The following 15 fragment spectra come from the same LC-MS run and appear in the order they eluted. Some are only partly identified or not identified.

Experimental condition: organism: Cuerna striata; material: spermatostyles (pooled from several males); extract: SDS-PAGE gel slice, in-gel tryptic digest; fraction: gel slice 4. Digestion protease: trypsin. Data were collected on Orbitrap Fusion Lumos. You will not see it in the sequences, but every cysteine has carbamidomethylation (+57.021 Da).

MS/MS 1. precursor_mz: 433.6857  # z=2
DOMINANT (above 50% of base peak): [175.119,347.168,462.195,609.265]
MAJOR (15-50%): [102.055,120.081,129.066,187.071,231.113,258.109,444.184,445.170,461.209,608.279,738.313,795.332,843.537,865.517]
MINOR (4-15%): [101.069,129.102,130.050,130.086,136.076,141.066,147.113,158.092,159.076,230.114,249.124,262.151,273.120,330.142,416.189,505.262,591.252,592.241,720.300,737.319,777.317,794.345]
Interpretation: AGEFN(deam)GDR, 0.98
Chemical formula: C35H51N11O15
Theoretical neutral mass: 865.3566 Da
Residues the ladder does not order: G6-D7
Matched peaks: 102.055 = imm E, 120.081 = imm F, 129.066 = b2+, 158.092 = y1-NH3+, 159.076 = internal GE-CO, 175.119 = y1+, 187.071 = internal GE, 230.114 = a3+, 258.109 = b3+, 273.120 = y2-NH3+, 330.142 = y3-NH3+, 347.168 = y3+, 444.184 = y4-H2O+, 445.170 = y4-NH3+, 462.195 = y4+, 591.252 = y5-H2O+, 592.241 = y5-NH3+, 609.265 = y5+, 720.300 = y6-H2O+, 738.313 = y6+, 777.317 = y7-H2O+, 795.332 = y7+

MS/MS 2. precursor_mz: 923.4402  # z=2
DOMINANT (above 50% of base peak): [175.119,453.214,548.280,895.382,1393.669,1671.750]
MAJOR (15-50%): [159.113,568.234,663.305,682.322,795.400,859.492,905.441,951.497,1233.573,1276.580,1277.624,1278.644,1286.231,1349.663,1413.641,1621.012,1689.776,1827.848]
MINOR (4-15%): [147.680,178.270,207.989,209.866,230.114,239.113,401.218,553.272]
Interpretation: SVQTHELRPTEDYDR, 0.99
Chemical formula: C77H120N24O29
Theoretical neutral mass: 1844.8653 Da
Termini: one end was not made by the enzyme
Residues the ladder does not order: S1-H5, P9-E11, Y13-D14
Matched peaks: 159.113 = a2+, 175.119 = y1+, 230.114 = internal QT, 239.113 = internal TH, 453.214 = y3+, 553.272 = b5+, 568.234 = y4+, 682.322 = b6+, 795.400 = b7+, 895.382 = y7+, 951.497 = b8+, 1276.580 = y10-NH3+, 1278.644 = b11+, 1393.669 = b12+, 1413.641 = y11-NH3+, 1671.750 = b14+

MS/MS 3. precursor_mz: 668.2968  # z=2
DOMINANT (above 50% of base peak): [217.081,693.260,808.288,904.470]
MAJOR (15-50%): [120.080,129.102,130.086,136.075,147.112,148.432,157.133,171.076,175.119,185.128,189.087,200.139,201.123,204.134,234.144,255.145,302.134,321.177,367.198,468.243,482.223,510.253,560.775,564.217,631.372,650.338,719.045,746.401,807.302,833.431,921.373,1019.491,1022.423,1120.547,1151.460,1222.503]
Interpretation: LAETLN(deam)ECNDR, 0.99
Chemical formula: C52H86N16O23S
Theoretical neutral mass: 1334.5772 Da
Residues the ladder does not order: C8-D10
Matched peaks: 157.133 = a2+, 175.119 = y1+, 185.128 = b2+, 302.134 = internal AET, 564.217 = y4+, 693.260 = y5+, 808.288 = y6+, 921.373 = y7+, 1022.423 = y8+, 1151.460 = y9+, 1222.503 = y10+

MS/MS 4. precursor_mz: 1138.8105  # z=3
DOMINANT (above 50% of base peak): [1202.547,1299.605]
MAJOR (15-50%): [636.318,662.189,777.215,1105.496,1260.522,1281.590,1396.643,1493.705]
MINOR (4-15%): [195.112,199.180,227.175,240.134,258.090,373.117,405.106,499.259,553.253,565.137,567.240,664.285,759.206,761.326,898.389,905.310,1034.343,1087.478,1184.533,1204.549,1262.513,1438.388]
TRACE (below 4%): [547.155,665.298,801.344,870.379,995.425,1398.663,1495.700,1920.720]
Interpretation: ILEKPDCCEDPCCEDPPPPPEQDHGHSAK, 0.90
Chemical formula: C140H212N40O52S4
Theoretical neutral mass: 3413.4057 Da
Termini: one end was not made by the enzyme
Residues the ladder does not order: E3-D10, P11-D15, P20-D23, G25-K29
Matched peaks: 195.112 = internal PP, 199.180 = a2+, 227.175 = b2+, 258.090 = internal PC, 373.117 = internal PDC, 405.106 = internal CED, 499.259 = y5+, 553.253 = y10++, 565.137 = internal DCCE, 567.240 = internal PPEQD, 636.318 = y6+, 662.189 = internal PDCCE, 664.285 = internal PPPEQD, 777.215 = internal PDCCED, 1087.478 = y10-H2O+, 1105.496 = y10+, 1184.533 = y11-H2O+, 1202.547 = y11+, 1260.522 = b10+, 1281.590 = y12-H2O+, 1299.605 = y12+, 1396.643 = y13+, 1493.705 = y14+

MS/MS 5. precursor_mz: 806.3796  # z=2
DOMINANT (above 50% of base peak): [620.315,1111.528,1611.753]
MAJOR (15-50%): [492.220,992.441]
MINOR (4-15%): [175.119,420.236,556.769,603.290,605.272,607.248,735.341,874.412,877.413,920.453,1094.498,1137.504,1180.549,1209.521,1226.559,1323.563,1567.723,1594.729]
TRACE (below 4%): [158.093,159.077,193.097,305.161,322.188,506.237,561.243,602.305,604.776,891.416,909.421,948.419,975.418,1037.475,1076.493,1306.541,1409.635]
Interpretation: TGLNN(deam)GYRDPNSFR, 0.99
Chemical formula: C68H102N22O24
Theoretical neutral mass: 1610.7437 Da
Residues the ladder does not order: T1-G2, L3-N4, G6-R8, P10-S12
Matched peaks: 158.093 = y1-NH3+, 159.077 = b2+, 175.119 = y1+, 305.161 = y2-NH3+, 322.188 = y2+, 492.220 = internal N(deam)GYR, 506.237 = y4-NH3+, 602.305 = y5-H2O+, 603.290 = y5-NH3+, 604.776 = y10-H2O++, 605.272 = y10-NH3++, 620.315 = y5+, 735.341 = y6+, 874.412 = y7-NH3+, 877.413 = b8+, 975.418 = b9-NH3+, 992.441 = b9+, 1037.475 = y8-NH3+, 1094.498 = y9-NH3+, 1111.528 = y9+, 1209.521 = y10-NH3+, 1226.559 = y10+, 1323.563 = y11-NH3+, 1611.753 = prec+

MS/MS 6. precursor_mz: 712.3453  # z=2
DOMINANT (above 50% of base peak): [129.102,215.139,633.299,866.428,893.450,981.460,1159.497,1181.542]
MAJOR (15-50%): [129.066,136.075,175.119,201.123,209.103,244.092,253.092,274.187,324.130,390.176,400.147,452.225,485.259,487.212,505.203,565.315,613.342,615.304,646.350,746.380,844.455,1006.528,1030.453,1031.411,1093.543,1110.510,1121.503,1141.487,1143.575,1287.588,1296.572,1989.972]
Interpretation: AGDSSLFIKN(deam)HAY, 0.90
Chemical formula: C64H94N16O21
Theoretical neutral mass: 1422.6779 Da
Residues the ladder does not order: A1-G2, H11-Y13
Matched peaks: 129.066 = b2+, 136.075 = imm Y, 244.092 = b3+, 324.130 = internal N(deam)HA, 390.176 = y3+, 400.147 = b5-H2O+, 452.225 = internal KN(deam)HA, 505.203 = y4+, 633.299 = y5+, 746.380 = y6+, 893.450 = y7+, 1006.528 = y8+

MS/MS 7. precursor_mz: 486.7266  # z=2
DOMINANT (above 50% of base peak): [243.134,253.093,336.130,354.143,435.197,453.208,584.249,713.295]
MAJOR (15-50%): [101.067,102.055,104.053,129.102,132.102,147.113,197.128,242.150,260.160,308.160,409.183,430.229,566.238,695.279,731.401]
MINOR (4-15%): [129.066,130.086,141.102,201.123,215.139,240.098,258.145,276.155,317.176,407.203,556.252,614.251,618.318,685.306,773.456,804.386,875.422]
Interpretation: DHTVMEQL, 0.99
Chemical formula: C40H65N11O15S
Theoretical neutral mass: 971.4382 Da
Termini: one end was not made by the enzyme
Residues the ladder does not order: D1-H2
Matched peaks: 102.055 = imm E, 104.053 = imm M, 132.102 = y1+, 201.123 = internal TV, 242.150 = y2-H2O+, 243.134 = y2-NH3+, 253.093 = b2+, 260.160 = y2+, 336.130 = b3-H2O+, 354.143 = b3+, 435.197 = b4-H2O+, 453.208 = b4+, 556.252 = a5+, 566.238 = b5-H2O+, 584.249 = b5+, 695.279 = b6-H2O+, 713.295 = b6+

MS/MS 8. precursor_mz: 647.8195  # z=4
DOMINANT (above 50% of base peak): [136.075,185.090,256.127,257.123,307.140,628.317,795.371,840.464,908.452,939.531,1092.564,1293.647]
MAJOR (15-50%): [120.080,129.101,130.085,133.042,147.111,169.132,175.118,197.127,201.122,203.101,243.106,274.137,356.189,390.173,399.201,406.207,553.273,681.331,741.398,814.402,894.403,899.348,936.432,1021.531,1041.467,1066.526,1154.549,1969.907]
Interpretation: PVPEPCQSETPVLLFAGEHTSHR, 0.90
Chemical formula: C113H174N32O36S
Theoretical neutral mass: 2587.2489 Da
Termini: one end was not made by the enzyme
Residues the ladder does not order: P1-V2, P3-L13, A16-G17, E18-T20, S21-H22
Matched peaks: 120.080 = imm F, 133.042 = imm C(cam), 169.132 = a2+, 175.118 = y1+, 197.127 = b2+, 256.127 = y6+++, 399.201 = y3+, 894.403 = y8+, 1041.467 = y9+, 1154.549 = y10+

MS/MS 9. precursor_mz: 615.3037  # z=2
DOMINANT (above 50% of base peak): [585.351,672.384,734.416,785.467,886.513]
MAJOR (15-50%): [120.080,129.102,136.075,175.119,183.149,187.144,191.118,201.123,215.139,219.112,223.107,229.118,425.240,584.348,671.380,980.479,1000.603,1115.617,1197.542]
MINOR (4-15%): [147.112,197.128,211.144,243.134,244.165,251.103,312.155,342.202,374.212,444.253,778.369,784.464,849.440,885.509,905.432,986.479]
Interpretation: no confident match

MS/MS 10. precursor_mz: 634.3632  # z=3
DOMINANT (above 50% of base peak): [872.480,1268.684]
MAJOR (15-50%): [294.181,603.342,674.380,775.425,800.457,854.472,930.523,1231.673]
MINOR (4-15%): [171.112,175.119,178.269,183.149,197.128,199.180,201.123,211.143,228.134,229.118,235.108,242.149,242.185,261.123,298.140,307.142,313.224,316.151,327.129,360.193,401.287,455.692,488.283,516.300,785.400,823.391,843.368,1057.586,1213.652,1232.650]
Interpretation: LDSILKPYVPTASDLIR, 0.99
Chemical formula: C87H145N21O26
Theoretical neutral mass: 1900.0670 Da
Termini: one end was not made by the enzyme
Residues the ladder does not order: L1-D2, I4-K6, P7-Y8, S13-D14
Matched peaks: 175.119 = y1+, 197.128 = internal VP, 201.123 = a2+, 229.118 = b2+, 242.185 = internal LK, 261.123 = internal PY, 298.140 = b3-H2O+, 316.151 = b3+, 360.193 = internal PYV, 401.287 = y3+, 488.283 = internal KPYV, 603.342 = y5+, 674.380 = y6+, 775.425 = y7+, 854.472 = y8-H2O+, 872.480 = y8+, 930.523 = b8+, 1213.652 = y11-H2O+, 1231.673 = y11+

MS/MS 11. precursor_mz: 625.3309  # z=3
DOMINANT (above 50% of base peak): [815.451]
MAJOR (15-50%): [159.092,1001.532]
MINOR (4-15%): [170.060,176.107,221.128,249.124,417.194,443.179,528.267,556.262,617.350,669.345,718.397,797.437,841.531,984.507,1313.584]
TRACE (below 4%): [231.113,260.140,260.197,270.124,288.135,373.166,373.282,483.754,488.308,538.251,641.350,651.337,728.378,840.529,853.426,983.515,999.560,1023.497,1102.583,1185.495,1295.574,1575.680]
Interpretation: PNVDAHSGVLLQYYGLK, 0.25; alternatively another sequence or form, 0.75
Matched peaks: 260.197 = y2+

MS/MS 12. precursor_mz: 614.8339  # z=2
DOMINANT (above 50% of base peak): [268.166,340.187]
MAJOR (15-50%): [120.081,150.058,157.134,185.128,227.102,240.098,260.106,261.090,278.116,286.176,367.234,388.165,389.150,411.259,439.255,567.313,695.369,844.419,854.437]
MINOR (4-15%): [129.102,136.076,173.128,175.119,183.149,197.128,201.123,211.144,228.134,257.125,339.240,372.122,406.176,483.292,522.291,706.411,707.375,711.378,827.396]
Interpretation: ALTVPELVQQM, 0.99
Chemical formula: C54H93N13O17S
Theoretical neutral mass: 1227.6533 Da
Termini: one end was not made by the enzyme
Residues the ladder does not order: A1-L2, P5-V8
Matched peaks: 150.058 = y1+, 157.134 = a2+, 173.128 = internal TV-CO, 185.128 = b2+, 197.128 = internal VP, 201.123 = internal TV, 227.102 = internal PE, 228.134 = internal VQ, 257.125 = internal QQ, 260.106 = y2-H2O+, 261.090 = y2-NH3+, 268.166 = b3-H2O+, 278.116 = y2+, 286.176 = b3+, 340.187 = internal PEL, 367.234 = b4-H2O+, 388.165 = y3-H2O+, 389.150 = y3-NH3+, 406.176 = y3+, 411.259 = internal LTVP, 439.255 = internal VPEL, 567.313 = internal PELVQ, 695.369 = internal PELVQQ, 706.411 = b7-H2O+, 827.396 = y7-NH3+, 844.419 = y7+

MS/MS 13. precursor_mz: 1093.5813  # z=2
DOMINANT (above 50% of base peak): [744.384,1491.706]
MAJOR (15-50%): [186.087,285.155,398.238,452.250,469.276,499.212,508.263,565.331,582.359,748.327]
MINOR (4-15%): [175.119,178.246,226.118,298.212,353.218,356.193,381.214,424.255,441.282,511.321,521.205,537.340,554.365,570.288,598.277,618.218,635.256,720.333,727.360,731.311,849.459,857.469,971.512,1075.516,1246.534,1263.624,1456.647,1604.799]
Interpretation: ANVLALLPMYENLPSENAVK, 0.75; alternatively another sequence or form, 0.25
Matched peaks: 186.087 = b2+, 285.155 = b3+, 298.212 = internal LAL, 381.214 = b4-NH3+, 398.238 = b4+, 441.282 = a5+, 452.250 = b5-NH3+, 469.276 = b5+, 499.212 = internal PSENA, 521.205 = internal PMYE, 554.365 = a6+, 565.331 = b6-NH3+, 582.359 = b6+, 598.277 = internal PSENAV, 727.360 = y7-NH3+, 744.384 = y7+, 748.327 = internal PMYENL, 857.469 = y8+, 971.512 = y9+, 1263.624 = y11+, 1491.706 = y13+, 1604.799 = y14+

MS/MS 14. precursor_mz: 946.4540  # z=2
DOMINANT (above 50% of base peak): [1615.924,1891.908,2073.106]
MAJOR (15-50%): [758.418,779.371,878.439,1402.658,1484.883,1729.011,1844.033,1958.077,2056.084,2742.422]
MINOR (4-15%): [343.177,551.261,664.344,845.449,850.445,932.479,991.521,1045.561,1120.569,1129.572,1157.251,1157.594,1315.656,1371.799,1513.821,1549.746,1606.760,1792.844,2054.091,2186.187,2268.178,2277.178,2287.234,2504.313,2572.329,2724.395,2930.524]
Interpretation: VWGFPFYDDINLANAK and a sodium ion in place of a proton (+21.982 Da), position not fixed by the fragments, 0.40; alternatively another sequence or form, 0.60
Matched peaks: 343.177 = b3+, 1402.658 = y12+, 1549.746 = y13+, 1606.760 = y14+, 1792.844 = y15+, 1891.908 = prec+

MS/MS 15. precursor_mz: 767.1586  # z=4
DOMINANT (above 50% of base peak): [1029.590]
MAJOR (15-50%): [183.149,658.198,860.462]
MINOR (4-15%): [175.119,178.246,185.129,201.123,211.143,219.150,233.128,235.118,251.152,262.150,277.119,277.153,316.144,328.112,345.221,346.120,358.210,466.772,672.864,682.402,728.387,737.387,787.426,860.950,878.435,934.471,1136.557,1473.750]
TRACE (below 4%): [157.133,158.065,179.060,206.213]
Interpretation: ALGTFESPYGLPLFVESEVPHLHSILGR, 0.90
Chemical formula: C143H217N35O40
Theoretical neutral mass: 3064.6022 Da
Termini: one end was not made by the enzyme
Residues the ladder does not order: A1-L2, G3-S7, P8-L11, P12-L13, F14-V15, S17-V19, H21-L22, H23-I25, L26-G27
Matched peaks: 157.133 = a2+, 175.119 = y1+, 183.149 = internal LP-CO, 185.129 = b2+, 201.123 = internal SI, 211.143 = internal LP, 235.118 = internal PH, 277.119 = internal FE, 328.112 = internal ESE-H2O, 345.221 = y3+, 346.120 = internal ESE, 358.210 = internal PLF, 466.772 = y8++, 672.864 = y12++, 682.402 = y6+, 728.387 = y13-H2O++, 737.387 = y13++, 787.426 = y21+++, 860.462 = y15++, 1029.590 = y9+, 1136.557 = b11+, 1473.750 = y13+